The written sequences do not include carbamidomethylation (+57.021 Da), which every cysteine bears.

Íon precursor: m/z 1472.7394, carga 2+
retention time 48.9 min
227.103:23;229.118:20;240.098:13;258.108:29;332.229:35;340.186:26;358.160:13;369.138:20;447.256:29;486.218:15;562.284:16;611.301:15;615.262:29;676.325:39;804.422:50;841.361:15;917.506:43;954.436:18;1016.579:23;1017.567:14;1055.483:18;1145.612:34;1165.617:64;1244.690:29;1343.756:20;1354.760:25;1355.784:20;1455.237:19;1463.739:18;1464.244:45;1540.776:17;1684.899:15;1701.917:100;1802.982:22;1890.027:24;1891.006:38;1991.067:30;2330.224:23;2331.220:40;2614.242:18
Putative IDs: {"VEEQEPELTSTPNFVVEVIKNDDGKK": "confident, 99%"}
Mods: none | Formula: C128H206N32O47 | Precursor error: -2.4 ppm | Intensity explained: 81% | Cleavages seen: 19 of 25 | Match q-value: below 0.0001 | Source protein: Complement component 1 Q subcomponent-binding protein, mitochondrial (C1QBP, Q07021) | Observed mass: 2943.464 Da
Peaks accounted for: y15 (1701.92), y21^2 (1165.62), y7 (804.42), precursor-17^2 (1464.24), y8 (917.51), y21 iso1 (2331.22), y6 (676.33), y3 (332.23), y10 (1145.61), y18 (1991.07), y4 (447.26), y11 (1244.69), internal EQ (258.11), b5 (615.26), internal PEL (340.19), internal EP (227.10), y9 (1016.58), y21 (2330.22), y16 (1802.98), b2 (229.12), y12 (1343.76), precursor-18^2 (1463.74), b8 (954.44), b9 (1055.48), y5 (562.28), y15-17 (1684.90), b4 (486.22), b7 (841.36), b3 (358.16), internal EQ-18 (240.10)

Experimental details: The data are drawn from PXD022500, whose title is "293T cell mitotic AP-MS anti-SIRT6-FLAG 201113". The sample originates from Homo sapiens. Conditions of this sample: strain: HEK293T; material: cells; treatment: paclitaxel (mitotic arrest); time: mitosis; medium: DMEM with 10% fetal bovine serum; extract: anti-FLAG immunoprecipitation, in-gel digest. The peptides come from proteins digested with trypsin. The peptide ions were fragmented by HCD; the mass spectrometer was Q Exactive HF.